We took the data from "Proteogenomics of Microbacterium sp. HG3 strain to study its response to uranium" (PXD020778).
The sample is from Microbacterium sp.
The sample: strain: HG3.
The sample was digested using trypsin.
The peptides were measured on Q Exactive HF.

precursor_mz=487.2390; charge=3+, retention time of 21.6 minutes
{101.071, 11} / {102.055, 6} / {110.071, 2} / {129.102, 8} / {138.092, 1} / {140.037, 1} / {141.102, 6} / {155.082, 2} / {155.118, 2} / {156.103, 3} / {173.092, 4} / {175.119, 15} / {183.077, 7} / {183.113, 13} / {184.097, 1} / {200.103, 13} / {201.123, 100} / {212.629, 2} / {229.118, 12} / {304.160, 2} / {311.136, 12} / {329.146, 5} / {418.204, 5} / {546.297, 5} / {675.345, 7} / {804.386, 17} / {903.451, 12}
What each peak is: y1 +R at 175.119, y2 +E at 304.160, y3 +N at 418.204, y4 +K at 546.297, y5 +E at 675.345, y6 +E at 804.386, y7 +V at 903.451, b2 +DL at 229.118, a2 at 201.123, internal AQ at 200.103, internal EAQ-H2O at 311.136, internal EAQ at 329.146, imm(Q) at 101.071, imm(E) at 102.055
Proposed peptides:
  DLEAQVEEKNER (confidence 0.99)
Modifications: none | Elemental formula: C59H98N18O25 | Monoisotopic mass: 1458.6951 Da | Protein match: N5-carboxyaminoimidazole ribonucleotide mutase (purE, A0A4Y4B8S4) | Protein positions: 155-166 | Residues whose order the peaks leave open: D1-L2, E3-Q5